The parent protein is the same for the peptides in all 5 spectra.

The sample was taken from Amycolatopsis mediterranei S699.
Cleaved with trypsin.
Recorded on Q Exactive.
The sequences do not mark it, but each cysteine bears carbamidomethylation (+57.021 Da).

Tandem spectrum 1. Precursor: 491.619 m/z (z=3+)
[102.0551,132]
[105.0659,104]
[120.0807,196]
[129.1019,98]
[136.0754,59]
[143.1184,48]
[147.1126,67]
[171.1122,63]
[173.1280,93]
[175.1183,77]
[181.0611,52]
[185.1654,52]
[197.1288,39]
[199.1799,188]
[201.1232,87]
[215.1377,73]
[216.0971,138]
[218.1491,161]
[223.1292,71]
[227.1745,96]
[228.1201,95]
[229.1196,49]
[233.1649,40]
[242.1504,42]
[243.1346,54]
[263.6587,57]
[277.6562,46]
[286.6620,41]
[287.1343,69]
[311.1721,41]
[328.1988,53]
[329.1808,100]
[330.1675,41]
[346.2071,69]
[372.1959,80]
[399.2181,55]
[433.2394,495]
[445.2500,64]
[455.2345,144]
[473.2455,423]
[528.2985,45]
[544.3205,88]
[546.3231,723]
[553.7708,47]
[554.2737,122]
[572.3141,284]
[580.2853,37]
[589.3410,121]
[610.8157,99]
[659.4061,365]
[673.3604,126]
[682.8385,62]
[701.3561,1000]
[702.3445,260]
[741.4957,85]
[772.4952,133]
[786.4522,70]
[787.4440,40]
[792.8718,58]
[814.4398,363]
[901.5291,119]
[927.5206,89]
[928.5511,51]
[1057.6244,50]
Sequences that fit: {"RSQTVEIIISQAK": "almost certain, 99%"}
Assigned peaks:
m/z 102.06: E immonium
m/z 129.10: y1-H2O
m/z 147.11: y1
m/z 199.18: int II-CO
m/z 201.12: y2-NH3
m/z 215.14: int EI-CO
m/z 216.10: int SQ
m/z 218.15: y2
m/z 227.17: int II
m/z 228.12: b4-H2O^2
m/z 229.12: int VE
m/z 243.13: int EI
m/z 277.66: b5-H2O^2
m/z 286.66: b5^2
m/z 287.13: int SQA
m/z 328.20: y3-H2O
m/z 329.18: y3-NH3
m/z 330.17: int TVE
m/z 346.21: y3
m/z 372.20: b3
m/z 433.24: y4
m/z 445.25: a4
m/z 455.23: b4-H2O
m/z 473.25: b4
m/z 544.32: a5
m/z 546.32: y5
m/z 572.31: b5
m/z 659.41: y6
m/z 673.36: a6
m/z 701.36: b6
m/z 772.50: y7
m/z 814.44: b7
m/z 901.53: y8
m/z 927.52: b8

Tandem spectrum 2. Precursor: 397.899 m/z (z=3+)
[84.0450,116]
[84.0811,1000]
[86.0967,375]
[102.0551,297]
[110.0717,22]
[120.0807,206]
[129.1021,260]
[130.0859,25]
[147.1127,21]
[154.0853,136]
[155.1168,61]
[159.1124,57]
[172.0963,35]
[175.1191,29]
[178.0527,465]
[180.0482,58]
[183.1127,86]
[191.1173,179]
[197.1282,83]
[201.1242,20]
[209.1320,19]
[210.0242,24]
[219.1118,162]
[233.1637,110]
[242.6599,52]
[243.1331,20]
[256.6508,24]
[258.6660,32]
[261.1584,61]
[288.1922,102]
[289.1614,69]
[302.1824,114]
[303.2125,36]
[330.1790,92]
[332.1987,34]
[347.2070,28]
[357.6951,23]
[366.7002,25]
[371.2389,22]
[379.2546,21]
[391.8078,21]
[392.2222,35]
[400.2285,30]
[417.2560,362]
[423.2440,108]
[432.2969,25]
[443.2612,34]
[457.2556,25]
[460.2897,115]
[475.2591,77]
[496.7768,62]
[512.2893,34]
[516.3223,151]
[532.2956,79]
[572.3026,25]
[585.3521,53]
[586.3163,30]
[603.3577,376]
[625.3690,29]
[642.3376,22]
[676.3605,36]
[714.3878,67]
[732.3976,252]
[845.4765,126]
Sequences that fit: {"KAFLESVNRK": "almost certain, 99%"}
Assigned peaks:
m/z 84.05: E-H2O immonium
m/z 84.08: K-NH3 immonium
m/z 86.10: L/I immonium
m/z 102.06: E immonium
m/z 120.08: F immonium
m/z 129.10: y1-H2O
m/z 130.09: y1-NH3
m/z 147.11: y1
m/z 183.11: b2-NH3
m/z 191.12: int AF-CO
m/z 209.13: y3^2
m/z 219.11: int AF
m/z 233.16: int FL-CO
m/z 243.13: int LE
m/z 258.67: y4^2
m/z 261.16: int FL
m/z 302.18: y5^2
m/z 303.21: y2
m/z 330.18: b3-NH3
m/z 347.21: b3
m/z 357.70: y6-H2O^2
m/z 366.70: y6^2
m/z 392.22: parent-NH3^3
m/z 400.23: y3-NH3
m/z 417.26: y3
m/z 423.24: y7^2
m/z 432.30: a4
m/z 443.26: b4-NH3
m/z 460.29: b4
m/z 496.78: y8^2
m/z 516.32: y4
m/z 532.30: y9^2
m/z 572.30: b5-NH3
m/z 585.35: y5-H2O
m/z 603.36: y5
m/z 676.36: b6
m/z 714.39: y6-H2O
m/z 732.40: y6
m/z 845.48: y7

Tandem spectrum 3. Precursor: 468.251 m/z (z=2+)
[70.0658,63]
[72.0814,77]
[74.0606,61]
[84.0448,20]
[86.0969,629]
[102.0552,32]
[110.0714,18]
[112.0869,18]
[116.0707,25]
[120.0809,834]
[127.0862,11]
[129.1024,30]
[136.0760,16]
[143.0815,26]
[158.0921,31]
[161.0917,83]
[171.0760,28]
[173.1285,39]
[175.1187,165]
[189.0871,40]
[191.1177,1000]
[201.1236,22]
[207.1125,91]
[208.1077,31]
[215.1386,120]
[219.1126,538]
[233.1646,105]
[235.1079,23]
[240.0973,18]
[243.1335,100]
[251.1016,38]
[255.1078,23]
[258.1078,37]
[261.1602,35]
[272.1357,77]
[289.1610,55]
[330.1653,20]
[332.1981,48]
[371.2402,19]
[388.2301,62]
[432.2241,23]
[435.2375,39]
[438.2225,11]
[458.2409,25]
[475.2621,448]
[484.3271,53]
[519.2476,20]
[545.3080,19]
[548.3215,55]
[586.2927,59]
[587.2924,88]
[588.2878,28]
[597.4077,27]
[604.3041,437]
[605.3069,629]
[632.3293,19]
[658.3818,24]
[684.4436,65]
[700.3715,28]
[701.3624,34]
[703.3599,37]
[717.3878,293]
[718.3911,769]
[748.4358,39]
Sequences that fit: {"AFLESVNR": "almost certain, 99%"}
Assigned peaks:
m/z 72.08: V immonium
m/z 84.04: E-H2O immonium
m/z 86.10: L/I immonium
m/z 102.06: E immonium
m/z 112.09: R-NH3 immonium
m/z 120.08: F immonium
m/z 158.09: y1-NH3
m/z 175.12: y1
m/z 191.12: a2
m/z 215.14: int LE-CO
m/z 219.11: b2
m/z 233.16: int FL-CO
m/z 243.13: int LE
m/z 261.16: int FL
m/z 272.14: y2-NH3
m/z 289.16: y2
m/z 330.17: int LES
m/z 332.20: b3
m/z 388.23: y3
m/z 475.26: y4
m/z 586.29: y5-H2O
m/z 604.30: y5
m/z 717.39: y6

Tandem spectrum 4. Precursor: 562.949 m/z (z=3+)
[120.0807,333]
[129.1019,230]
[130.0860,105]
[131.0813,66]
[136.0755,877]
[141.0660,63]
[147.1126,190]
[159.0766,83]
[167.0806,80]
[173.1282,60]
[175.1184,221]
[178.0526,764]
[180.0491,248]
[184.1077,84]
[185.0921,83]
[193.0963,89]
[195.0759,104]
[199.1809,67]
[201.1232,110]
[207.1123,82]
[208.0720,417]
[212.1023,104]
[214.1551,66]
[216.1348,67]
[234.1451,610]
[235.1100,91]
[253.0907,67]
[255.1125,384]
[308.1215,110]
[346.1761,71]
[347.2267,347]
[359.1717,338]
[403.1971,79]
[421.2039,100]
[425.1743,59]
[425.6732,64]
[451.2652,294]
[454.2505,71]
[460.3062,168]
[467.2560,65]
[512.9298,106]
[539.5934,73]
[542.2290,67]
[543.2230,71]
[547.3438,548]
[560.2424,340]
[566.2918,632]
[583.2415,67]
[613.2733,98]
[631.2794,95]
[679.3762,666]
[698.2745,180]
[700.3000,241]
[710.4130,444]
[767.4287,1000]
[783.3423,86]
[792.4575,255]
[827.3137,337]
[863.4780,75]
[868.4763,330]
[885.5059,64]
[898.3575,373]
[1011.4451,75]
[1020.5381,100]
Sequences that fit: {"NPFNSASTTGYSLISK": "almost certain, 99%"}
Assigned peaks:
m/z 120.08: F immonium
m/z 129.10: y1-H2O
m/z 130.09: y1-NH3
m/z 131.08: int SA-CO
m/z 136.08: Y immonium
m/z 141.07: int SA-H2O
m/z 147.11: y1
m/z 159.08: int SA
m/z 173.13: int SL-CO
m/z 184.11: a2
m/z 195.08: b2-NH3
m/z 201.12: int SL
m/z 212.10: b2
m/z 216.13: y2-H2O
m/z 234.15: y2
m/z 308.12: int GYS
m/z 347.23: y3
m/z 359.17: b3
m/z 421.20: int GYSL
m/z 460.31: y4
m/z 542.23: b5-H2O
m/z 543.22: b5-NH3
m/z 547.34: y5
m/z 560.24: b5
m/z 613.27: b6-H2O
m/z 631.28: b6
m/z 700.30: b7-H2O
m/z 710.41: y6
m/z 767.43: y7
m/z 868.48: y8
Probable co-eluting peptide: DHTAGTDEALLDIYR, 3+, precursor 563.94. Ions: y1 175.12, b2 253.09, b4 425.17, y3 451.27, y4 566.29, y5 679.38, b7 698.27, y6 792.46, b8 827.31, b9 898.36

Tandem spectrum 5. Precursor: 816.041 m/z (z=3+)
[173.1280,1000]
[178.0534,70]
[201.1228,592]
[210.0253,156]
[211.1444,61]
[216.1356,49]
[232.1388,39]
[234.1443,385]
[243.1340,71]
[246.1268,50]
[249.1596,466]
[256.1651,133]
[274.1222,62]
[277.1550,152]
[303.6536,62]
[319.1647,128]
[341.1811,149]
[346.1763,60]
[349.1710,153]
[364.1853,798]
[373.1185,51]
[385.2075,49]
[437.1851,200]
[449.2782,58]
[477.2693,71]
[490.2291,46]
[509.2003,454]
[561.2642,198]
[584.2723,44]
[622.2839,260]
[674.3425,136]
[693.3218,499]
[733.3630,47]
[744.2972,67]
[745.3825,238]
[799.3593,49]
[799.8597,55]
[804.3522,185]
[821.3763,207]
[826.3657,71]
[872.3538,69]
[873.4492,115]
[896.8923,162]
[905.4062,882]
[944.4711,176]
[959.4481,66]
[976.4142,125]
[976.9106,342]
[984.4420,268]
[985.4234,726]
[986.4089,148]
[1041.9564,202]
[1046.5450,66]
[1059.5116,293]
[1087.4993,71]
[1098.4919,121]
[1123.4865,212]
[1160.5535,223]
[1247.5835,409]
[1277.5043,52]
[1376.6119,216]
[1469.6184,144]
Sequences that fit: {"SIYICPDKGGEQNYQALCDSK": "almost certain, 99%"}
Assigned peaks:
m/z 173.13: a2
m/z 201.12: b2
m/z 216.14: y2-H2O
m/z 234.14: y2
m/z 246.13: int IC-CO
m/z 249.16: int IY-CO
m/z 274.12: int IC
m/z 277.16: int IY
m/z 341.18: int PDK
m/z 346.18: b3-H2O
m/z 349.17: y3
m/z 364.19: b3
m/z 373.12: int CPD
m/z 437.19: int YIC
m/z 477.27: b4
m/z 509.20: y4
m/z 622.28: y5
m/z 693.32: y6
m/z 799.36: y14^2
m/z 799.86: y14^2 M+1
m/z 804.35: y7-NH3
m/z 821.38: y7
m/z 896.89: y16-NH3^2
m/z 905.41: y16^2
m/z 976.41: y17-H2O^2
m/z 976.91: y17-NH3^2
m/z 984.44: y8
m/z 985.42: y17^2
m/z 1041.96: y18^2
m/z 1098.49: y9
m/z 1123.49: y19^2
m/z 1469.62: y13
Probable co-eluting peptide: AALESTDAQALADEAR, 2+, precursor 816.40. Ions: b3 256.17, b4 385.21, y5 561.26, y6 674.34, y7 745.38, y9 944.47, y11 1160.55, y12 1247.58

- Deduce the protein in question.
  Dipeptide/oligopeptide ABC transporter periplasmic protein (RAM_41245, A0A9R0P5V1).

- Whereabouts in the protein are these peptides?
  NPFNSASTTGYSLISK (161-176), KAFLESVNRK (359-368), AFLESVNR (360-367), RSQTVEIIISQAK (448-460), SIYICPDKGGEQNYQALCDSK (503-523).

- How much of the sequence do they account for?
  They cover 60 of 594 residues (10%).